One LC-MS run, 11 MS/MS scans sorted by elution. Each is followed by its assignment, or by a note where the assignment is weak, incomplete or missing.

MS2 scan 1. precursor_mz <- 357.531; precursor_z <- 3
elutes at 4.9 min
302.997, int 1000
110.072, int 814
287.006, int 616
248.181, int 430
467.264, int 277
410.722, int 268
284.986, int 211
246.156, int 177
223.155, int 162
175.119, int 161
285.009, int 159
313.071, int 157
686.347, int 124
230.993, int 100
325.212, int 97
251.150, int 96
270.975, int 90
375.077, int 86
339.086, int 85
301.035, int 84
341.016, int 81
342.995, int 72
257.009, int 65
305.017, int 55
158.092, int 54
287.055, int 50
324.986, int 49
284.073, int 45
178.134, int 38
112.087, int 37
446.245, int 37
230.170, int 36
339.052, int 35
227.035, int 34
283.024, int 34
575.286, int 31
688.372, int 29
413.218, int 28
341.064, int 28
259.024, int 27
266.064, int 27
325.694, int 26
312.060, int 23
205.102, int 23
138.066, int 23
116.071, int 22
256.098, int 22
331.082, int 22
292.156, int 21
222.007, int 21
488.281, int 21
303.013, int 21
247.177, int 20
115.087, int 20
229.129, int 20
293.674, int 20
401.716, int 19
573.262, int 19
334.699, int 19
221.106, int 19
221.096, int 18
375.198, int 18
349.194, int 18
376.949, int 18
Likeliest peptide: no reliable match

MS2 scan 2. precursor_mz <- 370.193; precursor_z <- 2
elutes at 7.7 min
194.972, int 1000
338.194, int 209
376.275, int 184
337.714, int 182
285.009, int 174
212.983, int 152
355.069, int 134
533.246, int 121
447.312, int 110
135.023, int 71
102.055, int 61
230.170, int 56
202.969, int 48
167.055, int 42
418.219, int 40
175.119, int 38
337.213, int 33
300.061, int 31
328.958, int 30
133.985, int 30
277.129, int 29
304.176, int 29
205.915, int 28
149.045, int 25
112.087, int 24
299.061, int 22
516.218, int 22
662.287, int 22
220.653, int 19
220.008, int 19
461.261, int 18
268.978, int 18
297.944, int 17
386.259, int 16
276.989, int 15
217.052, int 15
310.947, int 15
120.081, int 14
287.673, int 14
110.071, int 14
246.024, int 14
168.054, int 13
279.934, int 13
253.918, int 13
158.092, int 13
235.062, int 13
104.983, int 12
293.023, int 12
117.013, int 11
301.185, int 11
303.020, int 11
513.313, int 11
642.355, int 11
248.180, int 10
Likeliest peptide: no reliable match

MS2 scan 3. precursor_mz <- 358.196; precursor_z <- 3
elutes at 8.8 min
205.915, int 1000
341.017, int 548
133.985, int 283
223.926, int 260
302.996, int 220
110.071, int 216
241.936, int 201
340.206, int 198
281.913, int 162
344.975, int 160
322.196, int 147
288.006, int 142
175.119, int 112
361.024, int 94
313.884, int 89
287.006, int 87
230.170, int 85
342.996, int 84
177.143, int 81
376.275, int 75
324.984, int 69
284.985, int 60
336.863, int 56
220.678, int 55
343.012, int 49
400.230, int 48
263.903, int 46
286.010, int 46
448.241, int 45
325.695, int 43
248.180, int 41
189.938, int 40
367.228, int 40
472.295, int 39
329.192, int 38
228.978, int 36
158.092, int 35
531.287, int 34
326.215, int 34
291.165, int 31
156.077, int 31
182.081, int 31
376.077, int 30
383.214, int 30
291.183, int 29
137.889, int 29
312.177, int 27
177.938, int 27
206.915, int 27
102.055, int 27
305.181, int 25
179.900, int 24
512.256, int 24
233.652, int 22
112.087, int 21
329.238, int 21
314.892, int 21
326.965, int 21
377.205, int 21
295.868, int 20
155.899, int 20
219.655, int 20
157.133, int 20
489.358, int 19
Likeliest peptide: (tmt)-M(ox)ALEAHR - fairly confident
PTMs: a TMT 6/10/11-plex tag on the N-terminus and oxidation on M1 | Chemical formula: C42[13C]4H78N13[15N]O13S | Explained intensity: 12% | Bonds covered: 6 of 6 | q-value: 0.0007 | Protein match: D-alanine--D-alanine ligase (ddl, A0A6P1ZBZ4)
Peak labels: 102.06 is imm. E | 110.07 is imm. H | 112.09 is imm. R-NH3 | 158.09 is y1-NH3 | 175.12 is y1 | 230.17 is whole tag | 312.18 is y2 | 336.86 is parent-CH4SO+++ | 377.21 is b1 | 383.21 is y3 | 448.24 is b2 | 512.26 is y4

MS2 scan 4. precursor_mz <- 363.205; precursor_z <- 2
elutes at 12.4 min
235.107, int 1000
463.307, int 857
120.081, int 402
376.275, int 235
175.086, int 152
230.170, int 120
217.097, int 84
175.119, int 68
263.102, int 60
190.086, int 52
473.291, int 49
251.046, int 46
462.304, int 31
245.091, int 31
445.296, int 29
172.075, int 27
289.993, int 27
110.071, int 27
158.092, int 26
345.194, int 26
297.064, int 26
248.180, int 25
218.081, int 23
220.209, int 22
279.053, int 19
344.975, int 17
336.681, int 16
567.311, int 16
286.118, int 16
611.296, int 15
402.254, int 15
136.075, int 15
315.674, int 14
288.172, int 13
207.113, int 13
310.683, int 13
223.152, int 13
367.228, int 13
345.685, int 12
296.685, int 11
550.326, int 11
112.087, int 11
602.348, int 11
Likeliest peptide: unidentified

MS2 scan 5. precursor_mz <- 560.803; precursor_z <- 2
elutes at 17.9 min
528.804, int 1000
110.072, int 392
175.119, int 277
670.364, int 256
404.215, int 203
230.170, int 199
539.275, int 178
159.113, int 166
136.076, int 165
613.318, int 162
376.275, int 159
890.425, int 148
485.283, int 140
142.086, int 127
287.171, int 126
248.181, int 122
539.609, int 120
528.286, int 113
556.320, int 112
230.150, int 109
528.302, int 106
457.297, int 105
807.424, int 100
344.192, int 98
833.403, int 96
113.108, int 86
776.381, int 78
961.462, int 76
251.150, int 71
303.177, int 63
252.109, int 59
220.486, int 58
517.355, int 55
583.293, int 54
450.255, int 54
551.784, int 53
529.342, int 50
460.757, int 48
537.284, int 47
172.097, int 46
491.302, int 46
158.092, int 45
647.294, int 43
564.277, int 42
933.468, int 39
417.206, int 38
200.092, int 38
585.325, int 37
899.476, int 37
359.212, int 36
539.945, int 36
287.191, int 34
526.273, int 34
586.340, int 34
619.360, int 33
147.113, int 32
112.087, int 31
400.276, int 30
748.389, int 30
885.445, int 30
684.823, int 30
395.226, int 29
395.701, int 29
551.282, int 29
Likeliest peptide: (tmt)-ELNVNM(ox)R - fairly confident
PTMs: a TMT 6/10/11-plex tag on the N-terminus and oxidation on M6 | Chemical formula: C43[13C]4H82N13[15N]O15S | Explained intensity: 25% | Bonds covered: 3 of 6 | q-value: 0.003
Peak labels: 112.09 is imm. R-NH3 | 158.09 is y1-NH3 | 175.12 is y1 | 230.17 is whole tag | 359.21 is b1 | 528.80 is parent-CH4SO++ | 586.34 is b3

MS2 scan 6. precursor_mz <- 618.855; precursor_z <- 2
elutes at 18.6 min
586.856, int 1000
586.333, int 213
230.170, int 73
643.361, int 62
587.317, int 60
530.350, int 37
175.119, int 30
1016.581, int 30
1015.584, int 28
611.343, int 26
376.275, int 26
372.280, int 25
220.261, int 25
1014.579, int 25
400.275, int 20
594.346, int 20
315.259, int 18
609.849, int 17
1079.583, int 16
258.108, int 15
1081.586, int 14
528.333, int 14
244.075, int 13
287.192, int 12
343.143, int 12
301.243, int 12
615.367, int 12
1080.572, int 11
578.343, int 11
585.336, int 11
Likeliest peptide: (tmt)-GIQDAM(ox)K(tmt) - fairly confident
PTMs: a TMT 6/10/11-plex tag on the N-terminus, oxidation on M6 and a TMT 6/10/11-plex tag on K7 | Chemical formula: C47[13C]8H95N11[15N]2O16S | Explained intensity: 70% | Bonds covered: 5 of 6 | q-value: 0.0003 | Protein match: Elongation factor G (fusA, A0A6P1ZH09)
Peak labels: 230.17 is whole tag | 287.19 is b1 | 372.28 is a2 | 376.28 is y1 | 400.28 is b2 | 528.33 is b3 | 530.35 is y3-CH4SO | 586.86 is parent-CH4SO++ | 594.35 is y3 | 609.85 is parent-H2O++ | 615.37 is a4 | 643.36 is b4

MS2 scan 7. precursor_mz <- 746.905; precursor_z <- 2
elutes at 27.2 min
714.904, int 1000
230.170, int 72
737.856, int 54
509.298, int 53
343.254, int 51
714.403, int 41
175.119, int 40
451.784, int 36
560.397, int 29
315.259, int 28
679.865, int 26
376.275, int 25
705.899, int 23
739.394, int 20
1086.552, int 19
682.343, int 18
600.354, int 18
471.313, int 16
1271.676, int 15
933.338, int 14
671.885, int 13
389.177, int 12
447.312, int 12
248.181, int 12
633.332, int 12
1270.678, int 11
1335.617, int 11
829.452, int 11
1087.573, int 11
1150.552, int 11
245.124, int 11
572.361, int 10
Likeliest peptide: (tmt)-IQEM(ox)LGAVGSSR - fairly confident
PTMs: a TMT 6/10/11-plex tag on the N-terminus and oxidation on M4 | Chemical formula: C59[13C]4H110N17[15N]O21S | Explained intensity: 75% | Bonds covered: 5 of 11 | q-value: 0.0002
Peak labels: 175.12 is y1 | 230.17 is whole tag | 245.12 is y2-NH3 | 315.26 is a1 | 343.25 is b1 | 389.18 is y4-NH3 | 471.31 is b2 | 572.36 is a3 | 600.35 is b3 | 633.33 is y7 | 714.90 is parent-CH4SO++ | 829.45 is y9-CH4SO | 1086.55 is y11-CH4SO | 1150.55 is y11

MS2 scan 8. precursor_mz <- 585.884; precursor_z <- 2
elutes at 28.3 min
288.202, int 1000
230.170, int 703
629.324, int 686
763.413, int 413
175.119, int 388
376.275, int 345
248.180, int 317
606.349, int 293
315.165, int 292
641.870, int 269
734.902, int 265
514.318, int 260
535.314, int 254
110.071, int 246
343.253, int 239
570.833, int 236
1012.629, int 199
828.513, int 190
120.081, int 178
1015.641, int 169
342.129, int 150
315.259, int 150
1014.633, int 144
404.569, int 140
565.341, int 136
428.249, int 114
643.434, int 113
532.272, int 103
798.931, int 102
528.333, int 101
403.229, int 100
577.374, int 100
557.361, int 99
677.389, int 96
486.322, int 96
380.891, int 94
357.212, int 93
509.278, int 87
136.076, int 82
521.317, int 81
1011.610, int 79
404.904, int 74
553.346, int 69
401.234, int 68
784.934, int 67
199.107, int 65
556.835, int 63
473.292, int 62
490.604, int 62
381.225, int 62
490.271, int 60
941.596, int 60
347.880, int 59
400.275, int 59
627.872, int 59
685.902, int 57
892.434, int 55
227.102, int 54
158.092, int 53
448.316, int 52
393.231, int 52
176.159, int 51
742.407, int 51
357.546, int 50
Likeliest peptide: (tmt)-IGQGPLK(tmt) - doubtful
Peak labels: 230.17 is whole tag | 315.26 is a1 | 343.25 is b1 | 376.28 is y1 | 400.28 is b2 | 528.33 is b3 | 577.37 is parent-NH3++ | 643.43 is y4 | 828.51 is y6

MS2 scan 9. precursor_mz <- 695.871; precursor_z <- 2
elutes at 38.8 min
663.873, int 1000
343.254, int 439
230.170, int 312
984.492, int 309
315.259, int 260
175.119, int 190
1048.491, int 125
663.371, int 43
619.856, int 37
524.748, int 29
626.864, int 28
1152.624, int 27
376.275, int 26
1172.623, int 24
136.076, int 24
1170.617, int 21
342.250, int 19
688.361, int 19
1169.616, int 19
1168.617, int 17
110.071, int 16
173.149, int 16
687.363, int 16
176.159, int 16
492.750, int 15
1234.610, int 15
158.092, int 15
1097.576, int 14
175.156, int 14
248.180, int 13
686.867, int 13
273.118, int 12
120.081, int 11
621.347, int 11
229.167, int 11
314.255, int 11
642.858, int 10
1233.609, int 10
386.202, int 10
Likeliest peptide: (tmt)-IPAM(ox)MQALDR - doubtful; else (tmt)-IPAMM(ox)QALDR - doubtful
Localization is not certain.
Peak labels under the best match: 158.09 is y1-NH3 | 175.12 is y1 | 230.17 is whole tag | 273.12 is y2-NH3 | 315.26 is a1 | 343.25 is b1 | 386.20 is y3-NH3 | 492.75 is y9-CH4SO++ | 524.75 is y9++ | 663.87 is parent-CH4SO++ | 686.87 is parent-H2O++ | 687.36 is parent-NH3++ | 984.49 is y9-CH4SO | 1048.49 is y9 | 1152.62 is b9-CH4SO

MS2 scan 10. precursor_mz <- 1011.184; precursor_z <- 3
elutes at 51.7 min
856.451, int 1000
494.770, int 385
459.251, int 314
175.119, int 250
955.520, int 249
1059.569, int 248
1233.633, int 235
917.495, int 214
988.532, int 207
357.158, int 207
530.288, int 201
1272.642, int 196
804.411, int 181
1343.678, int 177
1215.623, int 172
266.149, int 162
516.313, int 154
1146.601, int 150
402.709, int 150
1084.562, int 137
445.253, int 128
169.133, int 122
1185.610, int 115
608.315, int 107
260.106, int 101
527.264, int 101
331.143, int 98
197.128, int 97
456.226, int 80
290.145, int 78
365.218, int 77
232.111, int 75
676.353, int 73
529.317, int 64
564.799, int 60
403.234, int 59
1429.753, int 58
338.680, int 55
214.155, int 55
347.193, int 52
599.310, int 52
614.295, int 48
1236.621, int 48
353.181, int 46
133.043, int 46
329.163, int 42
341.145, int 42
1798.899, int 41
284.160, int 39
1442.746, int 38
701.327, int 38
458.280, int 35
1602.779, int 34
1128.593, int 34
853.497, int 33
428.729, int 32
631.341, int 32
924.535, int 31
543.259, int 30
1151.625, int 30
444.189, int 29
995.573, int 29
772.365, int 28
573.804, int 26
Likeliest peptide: (tmt)-DIAM(ox)QIAASSPVC(cam)VASTEVPQDLLDR - confident
PTMs: a TMT 6/10/11-plex tag on the N-terminus, oxidation on M4 and carbamidomethylation on C13 | Chemical formula: C125[13C]4H216N33[15N]O45S2 | Explained intensity: 74% | Bonds covered: 21 of 25 | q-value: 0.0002 | Protein match: Elongation factor Ts (tsf, A0A6P1ZKE4)
Peak labels: 133.04 is imm. C(cam) | 169.13 is int(PV-CO) | 175.12 is y1 | 197.13 is int(PV) | 232.11 is int(VC(cam)-CO) | 260.11 is int(VC(cam)) | 266.15 is int(SPV-H2O) | 284.16 is int(SPV) | 290.15 is y2 | 331.14 is int(C(cam)VA) | 341.15 is int(PQD) | 357.16 is int(PVC(cam)) | 428.73 is y7++ | 444.19 is int(SPVC(cam)) | 456.23 is int(PVC(cam)V) | 458.28 is b2 | 516.31 is y4 | 527.26 is int(PVC(cam)VA) | 529.32 is b3 | 614.30 is int(PVC(cam)VAS) | 631.34 is y5 | 676.35 is b4 | 804.41 is b5 | 853.50 is b6-CH4SO | 856.45 is y7 | 917.50 is b6 | 924.54 is b7-CH4SO | 955.52 is y8 | 988.53 is b7 | 995.57 is b8-CH4SO | 1059.57 is b8 | 1084.56 is y9 | 1128.59 is b9-H2O | 1146.60 is b9 | 1185.61 is y10 | 1215.62 is b10-H2O | 1233.63 is b10 | 1272.64 is y11 | 1343.68 is y12 | 1429.75 is b12 | 1442.75 is y13 | 1602.78 is y14 | 1798.90 is y16

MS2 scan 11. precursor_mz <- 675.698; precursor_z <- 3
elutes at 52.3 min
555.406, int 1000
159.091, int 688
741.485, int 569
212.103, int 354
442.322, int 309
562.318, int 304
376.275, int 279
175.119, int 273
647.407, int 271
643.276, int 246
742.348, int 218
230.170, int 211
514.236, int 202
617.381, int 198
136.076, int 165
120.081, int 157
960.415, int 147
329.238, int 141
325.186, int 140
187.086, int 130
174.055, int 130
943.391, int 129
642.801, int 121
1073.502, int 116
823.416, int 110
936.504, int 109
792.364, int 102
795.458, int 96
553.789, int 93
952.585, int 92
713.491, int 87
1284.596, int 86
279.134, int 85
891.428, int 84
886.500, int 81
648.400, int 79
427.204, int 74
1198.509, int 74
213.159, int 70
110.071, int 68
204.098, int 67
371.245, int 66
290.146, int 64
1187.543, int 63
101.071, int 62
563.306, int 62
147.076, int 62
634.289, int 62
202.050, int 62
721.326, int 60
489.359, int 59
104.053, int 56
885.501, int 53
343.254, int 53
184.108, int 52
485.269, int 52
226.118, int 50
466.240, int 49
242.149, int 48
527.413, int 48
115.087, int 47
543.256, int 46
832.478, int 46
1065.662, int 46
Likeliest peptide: no peptide assigned

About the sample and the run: Biological source: Oceanidesulfovibrio marinus. Sample details: run type: fraction series; strain: CS1; material: cells. The proteins underwent trypsin digestion. MS instrument: Q Exactive Plus | fragmentation: HCD.